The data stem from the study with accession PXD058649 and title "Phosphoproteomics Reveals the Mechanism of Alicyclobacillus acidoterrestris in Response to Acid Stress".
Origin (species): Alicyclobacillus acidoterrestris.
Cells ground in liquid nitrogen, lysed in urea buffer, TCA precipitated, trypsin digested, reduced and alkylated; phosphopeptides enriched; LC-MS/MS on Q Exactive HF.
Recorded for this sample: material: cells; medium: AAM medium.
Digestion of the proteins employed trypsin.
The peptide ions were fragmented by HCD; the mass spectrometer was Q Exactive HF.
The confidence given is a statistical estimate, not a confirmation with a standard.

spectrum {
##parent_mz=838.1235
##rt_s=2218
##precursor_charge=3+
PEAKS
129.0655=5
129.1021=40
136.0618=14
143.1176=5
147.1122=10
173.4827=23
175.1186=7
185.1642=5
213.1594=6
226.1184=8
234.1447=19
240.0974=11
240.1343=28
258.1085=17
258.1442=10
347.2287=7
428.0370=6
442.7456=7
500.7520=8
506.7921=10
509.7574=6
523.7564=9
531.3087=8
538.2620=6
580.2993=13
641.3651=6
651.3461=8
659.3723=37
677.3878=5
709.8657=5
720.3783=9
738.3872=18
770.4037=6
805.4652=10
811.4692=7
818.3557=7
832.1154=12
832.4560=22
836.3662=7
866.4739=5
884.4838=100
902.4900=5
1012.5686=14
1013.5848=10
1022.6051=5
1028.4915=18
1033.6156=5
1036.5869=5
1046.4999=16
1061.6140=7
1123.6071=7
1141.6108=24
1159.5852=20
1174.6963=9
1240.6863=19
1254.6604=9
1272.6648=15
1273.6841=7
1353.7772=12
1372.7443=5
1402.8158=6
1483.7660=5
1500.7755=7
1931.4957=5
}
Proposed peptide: EQIAGRT[+79.9663]PLIIVEKPQPSQISK, confident, 99%
Chemical formula: C108H187N30O36P; Calculated monoisotopic mass: 2511.3462 Da; Error: +1.0 ppm; Intensity explained: 83%; Backbone bonds with an ion: 12 of 21
Marked peaks: 129.07 -> int. AG | 129.10 -> y1-H2O | 147.11 -> y1 | 185.16 -> int. IV-CO | 213.16 -> int. IV | 226.12 -> int. PQ | 234.14 -> y2 | 240.10 -> b2-H2O | 240.13 -> int. EK-H2O | 258.11 -> b2 | 258.14 -> int. EK | 347.23 -> y3 | 442.75 -> y8^2 | 506.79 -> y9^2 | 523.76 -> b9^2 | 531.31 -> b10-H3PO4^2 | 538.26 -> int. PQPSQ | 580.30 -> b10^2 | 641.37 -> y6-H2O | 651.35 -> int. PQPSQI | 659.37 -> y6 | 677.39 -> y12^2 | 738.39 -> b7-H3PO4 | 770.40 -> y7-NH3 | 805.47 -> precursor-H3PO4^3 | 818.36 -> b7-H2O | 832.12 -> precursor-H2O^3 | 832.46 -> precursor-NH3^3 | 836.37 -> b7 | 866.47 -> y8-H2O | 884.48 -> y8 | 1012.57 -> y9 | 1022.61 -> y19-H3PO4^2 | 1028.49 -> b9-H2O | 1046.50 -> b9 | 1061.61 -> b10-H3PO4 | 1123.61 -> y10-H2O | 1141.61 -> y10 | 1159.59 -> b10 | 1174.70 -> b11-H3PO4 | 1240.69 -> y11 | 1254.66 -> b11-H2O | 1272.66 -> b11 | 1353.78 -> y12 | 1402.82 -> b13-H3PO4 | 1483.77 -> b13-NH3 | 1500.78 -> b13